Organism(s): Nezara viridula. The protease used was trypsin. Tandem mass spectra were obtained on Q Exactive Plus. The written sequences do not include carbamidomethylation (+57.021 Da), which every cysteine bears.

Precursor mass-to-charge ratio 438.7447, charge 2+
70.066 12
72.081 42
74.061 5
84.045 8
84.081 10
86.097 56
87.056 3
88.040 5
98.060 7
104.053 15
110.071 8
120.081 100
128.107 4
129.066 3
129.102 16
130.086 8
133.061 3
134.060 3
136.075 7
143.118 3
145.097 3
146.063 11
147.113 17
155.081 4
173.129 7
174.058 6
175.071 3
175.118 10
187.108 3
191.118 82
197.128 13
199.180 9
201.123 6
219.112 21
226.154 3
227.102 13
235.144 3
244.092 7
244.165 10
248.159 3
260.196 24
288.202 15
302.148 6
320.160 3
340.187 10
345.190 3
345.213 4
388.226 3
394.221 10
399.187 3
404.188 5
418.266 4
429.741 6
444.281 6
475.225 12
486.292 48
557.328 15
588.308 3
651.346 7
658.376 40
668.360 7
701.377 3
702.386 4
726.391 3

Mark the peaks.
ion	m/z
immonium P	70.066
immonium T	74.061
immonium E-H2O	84.045
immonium K-NH3	84.081
immonium L/I	86.097
immonium F	120.081
y1-H2O	129.102
y1-NH3	130.086
y1	147.113
a2	191.118
b2	219.112
int. PE	227.102
y2	260.196
b3-H2O	302.148
b3	320.160
int. PEL	340.187
y7-H2O^2+	394.221
int. TAPE	399.187
p-H2O^2+	429.741
y4	486.292
y5	557.328
y6	658.376

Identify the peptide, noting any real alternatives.
AFTAPELK [99%]
Probable second peptide in the scan: LLHSAGFLANDR, charge 3, m/z 438.57; its peaks: y1 175.118, y3 404.188, y4 475.225, y5 588.308, b7 726.391